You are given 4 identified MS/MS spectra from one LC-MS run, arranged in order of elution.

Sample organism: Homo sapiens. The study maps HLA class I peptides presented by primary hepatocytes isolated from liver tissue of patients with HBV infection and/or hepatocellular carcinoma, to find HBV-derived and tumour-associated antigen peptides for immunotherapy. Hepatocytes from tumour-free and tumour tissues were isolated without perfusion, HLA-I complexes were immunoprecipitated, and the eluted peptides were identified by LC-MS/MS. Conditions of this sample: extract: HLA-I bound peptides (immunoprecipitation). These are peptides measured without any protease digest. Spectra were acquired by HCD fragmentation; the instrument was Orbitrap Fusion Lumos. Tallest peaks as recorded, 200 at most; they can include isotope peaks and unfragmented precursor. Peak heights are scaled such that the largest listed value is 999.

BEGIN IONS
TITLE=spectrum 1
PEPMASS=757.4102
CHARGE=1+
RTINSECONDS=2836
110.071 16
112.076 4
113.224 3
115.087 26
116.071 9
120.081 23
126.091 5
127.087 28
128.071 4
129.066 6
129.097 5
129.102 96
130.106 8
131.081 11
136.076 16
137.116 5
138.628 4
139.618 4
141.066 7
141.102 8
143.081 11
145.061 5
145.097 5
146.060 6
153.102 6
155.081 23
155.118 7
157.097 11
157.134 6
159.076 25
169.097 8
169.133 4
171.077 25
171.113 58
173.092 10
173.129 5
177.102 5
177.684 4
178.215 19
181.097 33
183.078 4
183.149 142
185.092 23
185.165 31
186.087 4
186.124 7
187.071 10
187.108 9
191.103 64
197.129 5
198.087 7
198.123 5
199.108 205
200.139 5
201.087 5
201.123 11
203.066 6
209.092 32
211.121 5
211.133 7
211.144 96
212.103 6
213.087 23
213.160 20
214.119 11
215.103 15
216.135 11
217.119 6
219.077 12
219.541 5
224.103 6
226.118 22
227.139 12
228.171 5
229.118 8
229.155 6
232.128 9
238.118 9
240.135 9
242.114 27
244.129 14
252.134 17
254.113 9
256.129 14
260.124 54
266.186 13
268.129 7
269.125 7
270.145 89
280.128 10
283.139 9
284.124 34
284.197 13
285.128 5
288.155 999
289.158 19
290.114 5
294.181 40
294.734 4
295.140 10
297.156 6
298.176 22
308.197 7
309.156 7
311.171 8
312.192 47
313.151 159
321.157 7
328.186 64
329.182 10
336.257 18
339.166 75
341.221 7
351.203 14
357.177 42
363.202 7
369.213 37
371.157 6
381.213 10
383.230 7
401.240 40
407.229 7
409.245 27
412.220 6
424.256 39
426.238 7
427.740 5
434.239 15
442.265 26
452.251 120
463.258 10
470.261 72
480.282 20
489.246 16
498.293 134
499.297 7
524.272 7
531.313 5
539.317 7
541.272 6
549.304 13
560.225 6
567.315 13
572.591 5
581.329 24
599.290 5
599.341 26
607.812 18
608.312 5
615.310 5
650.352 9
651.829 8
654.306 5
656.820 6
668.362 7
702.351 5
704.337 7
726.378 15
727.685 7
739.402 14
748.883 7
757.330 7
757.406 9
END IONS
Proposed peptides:
* SATPLPTA - secure
Mods: none | Intensity explained: 62% | Species: Homo sapiens
Explained peaks: {"131.081": "a2", "159.076": "b2", "171.113": "internal TP-CO", "173.092": "y2-H2O", "181.097": "internal TP-H2O", "183.149": "internal PL-CO", "191.103": "y2", "199.108": "internal TP", "211.144": "internal PL", "232.128": "a3", "260.124": "b3", "270.145": "y3-H2O", "288.155": "y3", "289.158": "y3 M+1", "294.181": "internal TPL-H2O", "308.197": "internal PLP", "312.192": "internal TPL", "329.182": "a4", "339.166": "b4-H2O", "357.177": "b4", "383.230": "y4-H2O", "401.240": "y4", "409.245": "internal TPLP", "442.265": "a5", "452.251": "b5-H2O", "470.261": "b5", "480.282": "y5-H2O", "498.293": "y5", "499.297": "y5 M+1", "539.317": "a6", "549.304": "b6-H2O", "567.315": "b6", "581.329": "y6-H2O", "599.341": "y6", "650.352": "b7-H2O", "668.362": "b7", "739.402": "prec-H2O", "757.406": "prec"}

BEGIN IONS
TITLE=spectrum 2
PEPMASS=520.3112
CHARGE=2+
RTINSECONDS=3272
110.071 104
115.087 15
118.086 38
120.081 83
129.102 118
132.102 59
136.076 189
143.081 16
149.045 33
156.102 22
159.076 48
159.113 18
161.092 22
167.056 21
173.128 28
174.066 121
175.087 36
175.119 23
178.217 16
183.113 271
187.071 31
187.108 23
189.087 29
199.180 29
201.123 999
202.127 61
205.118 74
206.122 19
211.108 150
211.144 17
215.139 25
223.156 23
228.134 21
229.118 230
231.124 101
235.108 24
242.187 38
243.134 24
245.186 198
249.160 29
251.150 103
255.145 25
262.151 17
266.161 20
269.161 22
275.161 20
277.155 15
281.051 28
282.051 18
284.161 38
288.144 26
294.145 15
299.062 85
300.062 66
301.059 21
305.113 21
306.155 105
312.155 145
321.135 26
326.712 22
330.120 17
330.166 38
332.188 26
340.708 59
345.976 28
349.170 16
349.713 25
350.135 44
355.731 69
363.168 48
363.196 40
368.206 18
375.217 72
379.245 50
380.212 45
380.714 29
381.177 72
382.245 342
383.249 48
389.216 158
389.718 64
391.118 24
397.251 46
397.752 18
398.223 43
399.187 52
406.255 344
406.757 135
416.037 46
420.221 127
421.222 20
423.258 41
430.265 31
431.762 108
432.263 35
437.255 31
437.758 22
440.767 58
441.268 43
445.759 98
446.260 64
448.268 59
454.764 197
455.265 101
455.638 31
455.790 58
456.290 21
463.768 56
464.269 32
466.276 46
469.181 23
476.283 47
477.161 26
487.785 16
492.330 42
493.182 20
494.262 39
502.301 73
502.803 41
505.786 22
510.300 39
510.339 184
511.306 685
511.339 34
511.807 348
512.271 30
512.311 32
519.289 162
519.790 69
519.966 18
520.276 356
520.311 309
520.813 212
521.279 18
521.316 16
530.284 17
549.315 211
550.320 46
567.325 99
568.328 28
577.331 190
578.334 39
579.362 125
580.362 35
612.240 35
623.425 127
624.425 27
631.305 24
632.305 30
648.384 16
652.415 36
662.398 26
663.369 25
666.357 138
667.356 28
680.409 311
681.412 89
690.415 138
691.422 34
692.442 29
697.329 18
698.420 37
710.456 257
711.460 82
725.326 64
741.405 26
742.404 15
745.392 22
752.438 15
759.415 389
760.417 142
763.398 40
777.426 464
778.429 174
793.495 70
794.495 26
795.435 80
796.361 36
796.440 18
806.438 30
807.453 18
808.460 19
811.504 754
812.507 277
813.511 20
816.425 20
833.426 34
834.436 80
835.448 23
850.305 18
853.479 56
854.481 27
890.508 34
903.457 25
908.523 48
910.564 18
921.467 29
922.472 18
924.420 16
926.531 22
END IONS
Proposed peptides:
* EVTSLKHLL - secure
Mods: none | Intensity explained: 54% | Species: Homo sapiens
Explained peaks: {"110.071": "immonium H", "132.102": "y1", "161.092": "internal TS-CO", "189.087": "internal TS", "201.123": "a2", "202.127": "a2 M+1", "211.108": "b2-H2O", "223.156": "internal HL-CO", "229.118": "b2", "242.187": "internal LK", "245.186": "y2", "251.150": "internal HL", "266.161": "internal KH", "312.155": "b3-H2O", "330.166": "b3", "355.731": "y6²⁺", "379.245": "internal LKH", "382.245": "y3", "383.249": "y3 M+1", "389.216": "b7-H2O²⁺", "389.718": "b7-H2O²⁺ M+1", "397.251": "y7-H2O²⁺", "397.752": "y7-H2O²⁺ M+1", "398.223": "b7²⁺", "399.187": "b4-H2O", "406.255": "y7²⁺", "406.757": "y7²⁺ M+1", "430.265": "internal TSLK", "445.759": "b8-H2O²⁺", "446.260": "b8-H2O²⁺ M+1", "454.764": "b8²⁺", "455.265": "b8²⁺ M+1", "455.790": "y8²⁺", "456.290": "y8²⁺ M+1", "466.276": "internal SLKH", "492.330": "y4-H2O", "510.339": "y4", "511.306": "prec-H2O²⁺", "511.339": "y4 M+1", "511.807": "prec-H2O²⁺ M+1", "512.271": "b5-H2O", "512.311": "prec-H2O²⁺ M+2", "520.311": "prec²⁺", "520.813": "prec²⁺ M+1", "521.316": "prec²⁺ M+2", "530.284": "b5", "623.425": "y5", "624.425": "y5 M+1", "692.442": "y6-H2O", "710.456": "y6", "711.460": "y6 M+1", "777.426": "b7-H2O", "778.429": "b7-H2O M+1", "793.495": "y7-H2O", "794.495": "y7-H2O M+1", "795.435": "b7", "796.440": "b7 M+1", "811.504": "y7", "812.507": "y7 M+1", "813.511": "y7 M+2", "890.508": "b8-H2O", "908.523": "b8", "910.564": "y8"}

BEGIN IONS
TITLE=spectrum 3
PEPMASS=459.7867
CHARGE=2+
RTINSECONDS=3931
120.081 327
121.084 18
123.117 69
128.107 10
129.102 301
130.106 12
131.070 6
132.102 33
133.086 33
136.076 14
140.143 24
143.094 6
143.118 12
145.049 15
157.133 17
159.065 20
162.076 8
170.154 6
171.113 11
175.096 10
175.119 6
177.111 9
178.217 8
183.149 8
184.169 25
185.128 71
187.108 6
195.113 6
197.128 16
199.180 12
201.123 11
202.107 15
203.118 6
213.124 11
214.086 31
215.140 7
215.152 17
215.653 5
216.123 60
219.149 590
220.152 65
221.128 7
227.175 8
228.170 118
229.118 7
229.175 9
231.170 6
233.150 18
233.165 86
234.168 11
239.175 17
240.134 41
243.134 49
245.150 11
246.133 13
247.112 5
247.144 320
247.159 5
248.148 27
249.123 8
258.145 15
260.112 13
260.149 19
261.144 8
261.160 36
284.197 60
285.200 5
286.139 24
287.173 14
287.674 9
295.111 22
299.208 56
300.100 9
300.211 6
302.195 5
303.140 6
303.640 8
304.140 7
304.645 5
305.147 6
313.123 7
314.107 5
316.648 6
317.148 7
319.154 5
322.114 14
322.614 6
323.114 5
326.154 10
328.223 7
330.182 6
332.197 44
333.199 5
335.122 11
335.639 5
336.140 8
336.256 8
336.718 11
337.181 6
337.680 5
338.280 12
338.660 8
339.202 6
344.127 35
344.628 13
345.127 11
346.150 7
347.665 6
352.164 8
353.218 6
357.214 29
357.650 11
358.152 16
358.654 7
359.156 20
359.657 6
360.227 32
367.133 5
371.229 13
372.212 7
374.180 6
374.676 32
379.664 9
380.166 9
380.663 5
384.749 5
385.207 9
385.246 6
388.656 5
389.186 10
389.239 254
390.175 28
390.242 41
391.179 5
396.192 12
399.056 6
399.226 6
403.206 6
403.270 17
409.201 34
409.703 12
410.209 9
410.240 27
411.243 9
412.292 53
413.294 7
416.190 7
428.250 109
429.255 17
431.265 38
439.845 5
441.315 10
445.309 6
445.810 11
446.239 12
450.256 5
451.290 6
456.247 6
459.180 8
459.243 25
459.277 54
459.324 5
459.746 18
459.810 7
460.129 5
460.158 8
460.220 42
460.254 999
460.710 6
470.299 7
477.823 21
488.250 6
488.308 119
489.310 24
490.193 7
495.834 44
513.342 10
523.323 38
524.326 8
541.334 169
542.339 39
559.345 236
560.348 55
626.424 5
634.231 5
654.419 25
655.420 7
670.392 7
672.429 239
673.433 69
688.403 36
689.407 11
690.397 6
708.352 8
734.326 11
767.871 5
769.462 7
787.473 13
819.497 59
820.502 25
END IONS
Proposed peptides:
* VFIAVKEI - secure
Mods: none | Intensity explained: 55% | Species: Homo sapiens
Explained peaks: {"120.081": "immonium F", "121.084": "immonium F M+1", "132.102": "y1", "143.118": "internal AV-CO", "157.133": "internal IA-CO", "171.113": "internal AV", "185.128": "internal IA", "219.149": "a2", "220.152": "a2 M+1", "228.170": "internal VK", "229.175": "internal VK M+1", "233.165": "internal FI-CO", "234.168": "internal FI-CO M+1", "240.134": "internal KE-H2O", "243.134": "y2-H2O", "247.144": "b2", "248.148": "b2 M+1", "258.145": "internal KE", "261.144": "y2", "261.160": "internal FI", "284.197": "internal IAV", "285.200": "internal IAV M+1", "299.208": "internal AVK", "300.211": "internal AVK M+1", "332.197": "internal FIA", "333.199": "internal FIA M+1", "336.718": "y6²⁺", "339.202": "internal VKE-H2O", "357.214": "internal VKE", "360.227": "b3", "371.229": "y3-H2O", "372.212": "y3-NH3", "389.239": "y3", "390.242": "y3 M+1", "403.270": "a4", "412.292": "internal IAVK", "413.294": "internal IAVK M+1", "428.250": "internal AVKE", "429.255": "internal AVKE M+1", "431.265": "b4", "470.299": "y4-H2O", "488.308": "y4", "489.310": "y4 M+1", "541.334": "y5-H2O", "542.339": "y5-H2O M+1", "559.345": "y5", "560.348": "y5 M+1", "654.419": "y6-H2O", "655.420": "y6-H2O M+1", "672.429": "y6", "673.433": "y6 M+1", "769.462": "b7-H2O", "787.473": "b7", "819.497": "y7", "820.502": "y7 M+1"}

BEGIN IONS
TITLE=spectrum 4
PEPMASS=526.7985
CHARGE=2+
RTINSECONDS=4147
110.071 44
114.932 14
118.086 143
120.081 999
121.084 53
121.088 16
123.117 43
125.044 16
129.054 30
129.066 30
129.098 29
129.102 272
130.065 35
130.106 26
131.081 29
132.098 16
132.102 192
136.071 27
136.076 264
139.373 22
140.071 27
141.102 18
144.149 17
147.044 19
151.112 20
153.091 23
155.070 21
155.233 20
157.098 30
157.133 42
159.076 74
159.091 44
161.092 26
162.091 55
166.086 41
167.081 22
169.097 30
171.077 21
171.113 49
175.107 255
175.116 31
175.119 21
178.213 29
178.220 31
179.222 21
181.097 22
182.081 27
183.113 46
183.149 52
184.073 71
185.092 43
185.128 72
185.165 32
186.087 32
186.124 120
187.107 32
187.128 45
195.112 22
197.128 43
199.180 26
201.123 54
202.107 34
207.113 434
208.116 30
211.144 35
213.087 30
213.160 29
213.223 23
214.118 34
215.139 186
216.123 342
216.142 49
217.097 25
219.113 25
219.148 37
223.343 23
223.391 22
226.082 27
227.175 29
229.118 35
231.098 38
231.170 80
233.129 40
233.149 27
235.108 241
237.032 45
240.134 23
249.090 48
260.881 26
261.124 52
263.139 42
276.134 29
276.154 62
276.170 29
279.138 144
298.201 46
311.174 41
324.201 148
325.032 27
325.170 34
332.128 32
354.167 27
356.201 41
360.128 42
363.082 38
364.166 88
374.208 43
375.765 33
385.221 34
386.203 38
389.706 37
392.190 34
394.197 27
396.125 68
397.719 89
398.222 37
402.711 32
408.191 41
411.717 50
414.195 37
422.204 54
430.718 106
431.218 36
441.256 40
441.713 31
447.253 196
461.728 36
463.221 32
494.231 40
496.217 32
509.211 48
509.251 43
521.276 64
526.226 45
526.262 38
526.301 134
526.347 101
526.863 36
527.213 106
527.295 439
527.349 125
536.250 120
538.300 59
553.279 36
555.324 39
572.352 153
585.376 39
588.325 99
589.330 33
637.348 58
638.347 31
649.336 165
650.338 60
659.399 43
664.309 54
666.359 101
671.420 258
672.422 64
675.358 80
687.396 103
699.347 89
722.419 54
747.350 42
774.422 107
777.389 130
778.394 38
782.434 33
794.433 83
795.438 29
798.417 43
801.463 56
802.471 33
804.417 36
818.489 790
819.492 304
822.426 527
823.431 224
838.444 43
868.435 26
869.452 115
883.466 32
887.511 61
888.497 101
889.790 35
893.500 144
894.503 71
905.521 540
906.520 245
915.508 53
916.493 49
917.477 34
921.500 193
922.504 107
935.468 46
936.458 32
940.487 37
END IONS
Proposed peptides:
* FSFVRGQVL - secure
Mods: none | Intensity explained: 42% | Species: Homo sapiens
Explained peaks: {"120.081": "immonium F", "121.084": "immonium F M+1", "132.102": "y1", "186.087": "internal GQ", "207.113": "a2", "208.116": "a2 M+1", "213.160": "y2-H2O", "217.097": "b2-H2O", "231.170": "y2", "235.108": "b2", "364.166": "b3-H2O", "402.711": "b7-H2O²⁺", "411.717": "b7²⁺", "441.256": "internal VRGQ", "555.324": "y5-NH3", "572.352": "y5", "637.348": "b5", "638.347": "b5 M+1", "671.420": "y6", "672.422": "y6 M+1", "794.433": "a7", "795.438": "a7 M+1", "801.463": "y7-NH3", "802.471": "y7-NH3 M+1", "804.417": "b7-H2O", "818.489": "y7", "819.492": "y7 M+1", "822.426": "b7", "823.431": "b7 M+1", "887.511": "y8-H2O", "888.497": "y8-NH3", "893.500": "a8", "894.503": "a8 M+1", "905.521": "y8", "906.520": "y8 M+1", "921.500": "b8", "922.504": "b8 M+1"}